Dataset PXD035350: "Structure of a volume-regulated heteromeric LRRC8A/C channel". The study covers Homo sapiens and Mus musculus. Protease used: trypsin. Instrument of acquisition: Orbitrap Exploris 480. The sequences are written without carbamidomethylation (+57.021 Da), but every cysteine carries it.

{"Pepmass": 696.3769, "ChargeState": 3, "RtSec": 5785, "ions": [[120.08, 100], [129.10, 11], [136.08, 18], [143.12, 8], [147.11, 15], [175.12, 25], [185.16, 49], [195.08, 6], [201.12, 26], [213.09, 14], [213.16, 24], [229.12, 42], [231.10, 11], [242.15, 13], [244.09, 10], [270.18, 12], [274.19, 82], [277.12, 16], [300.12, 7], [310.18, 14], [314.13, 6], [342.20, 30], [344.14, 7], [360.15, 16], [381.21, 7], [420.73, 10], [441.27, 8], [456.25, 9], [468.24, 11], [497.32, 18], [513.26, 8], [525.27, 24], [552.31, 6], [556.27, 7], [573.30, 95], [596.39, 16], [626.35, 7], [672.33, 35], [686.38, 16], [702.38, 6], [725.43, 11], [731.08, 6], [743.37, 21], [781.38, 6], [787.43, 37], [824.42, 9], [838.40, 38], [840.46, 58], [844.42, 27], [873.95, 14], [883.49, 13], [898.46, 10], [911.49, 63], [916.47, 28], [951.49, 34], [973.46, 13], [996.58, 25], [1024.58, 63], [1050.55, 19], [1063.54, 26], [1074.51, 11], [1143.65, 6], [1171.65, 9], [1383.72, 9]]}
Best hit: RAGLVVEDALFETLPSDVR
Match probability: 99%
Formula: C92H151N25O30; Calculated monoisotopic mass: 2086.1059 Da; Precursor mass error: +1.4 ppm; Share of listed intensity explained: 69%; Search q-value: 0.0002; Neutral mass: 2086.109 Da; Order taken from the database: R1-V5, P15-D17
Explained peaks: y1 +R at 175.12, y2 +V at 274.19, y5 +PSD at 573.30, y6 +L at 686.38, y7 +T at 787.43, y8 +E at 916.47, y9 +F at 1063.54, b5 at 497.32, b6 +V at 596.39, b7 +E at 725.43, b8 +D at 840.46, b8++ at 420.73, b9 +A at 911.49, b9++ at 456.25, b10 +L at 1024.58, b11 +F at 1171.65, y5-NH3 at 556.27, y8-H2O at 898.46, b13-H2O at 1383.72, a9 at 883.49, a10 at 996.58, a11 at 1143.65, int(LV-CO) at 185.16, int(VE-CO) at 201.12, int(ET-H2O) at 213.09, int(LV) at 213.16, int(VE) at 229.12, int(ET) at 231.10, int(AGL) at 242.15, int(GLV) at 270.18, int(FE) at 277.12, int(PSD) at 300.12, int(VED) at 344.14, int(LVVE) at 441.27, immonium F at 120.08